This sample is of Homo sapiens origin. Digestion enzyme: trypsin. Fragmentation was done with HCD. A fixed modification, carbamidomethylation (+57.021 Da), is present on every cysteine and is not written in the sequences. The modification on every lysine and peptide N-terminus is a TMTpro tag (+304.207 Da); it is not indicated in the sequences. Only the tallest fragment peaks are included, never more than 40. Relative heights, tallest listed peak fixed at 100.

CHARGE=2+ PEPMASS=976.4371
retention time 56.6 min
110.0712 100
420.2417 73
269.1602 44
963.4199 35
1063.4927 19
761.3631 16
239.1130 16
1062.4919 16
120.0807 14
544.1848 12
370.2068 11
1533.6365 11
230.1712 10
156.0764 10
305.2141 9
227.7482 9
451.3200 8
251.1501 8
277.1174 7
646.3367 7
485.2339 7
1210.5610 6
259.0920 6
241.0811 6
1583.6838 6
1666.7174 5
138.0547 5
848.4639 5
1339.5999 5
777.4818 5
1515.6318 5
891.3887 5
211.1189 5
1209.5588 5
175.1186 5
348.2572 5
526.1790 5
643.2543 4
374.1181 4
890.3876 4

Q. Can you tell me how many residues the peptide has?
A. 14 amino acid residues.

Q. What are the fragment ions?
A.
269.1602  y2
370.2068  y3
485.2339  y4
890.3876  y7
420.2417  b1
646.3367  b3
761.3631  b4
963.4199  b6
1062.4919  b7
1209.5588  b8
251.1501  y2-H2O
211.1189  internal TH-CO
239.1130  internal TH
241.0811  internal EE-H2O
259.0920  internal EE
277.1174  internal FE
374.1181  internal EED
544.1848  internal PEDSD
643.2543  internal PEDSDV
110.0712  immonium H
120.0807  immonium F
305.2141  intact tag
1063.4927  b7 isotope
1210.5610  b8 isotope

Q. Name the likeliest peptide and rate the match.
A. DPEDSDVFEEDTHL
Reliability: firm, 99%

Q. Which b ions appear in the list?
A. b1, b3, b4, b6, b7 and b8.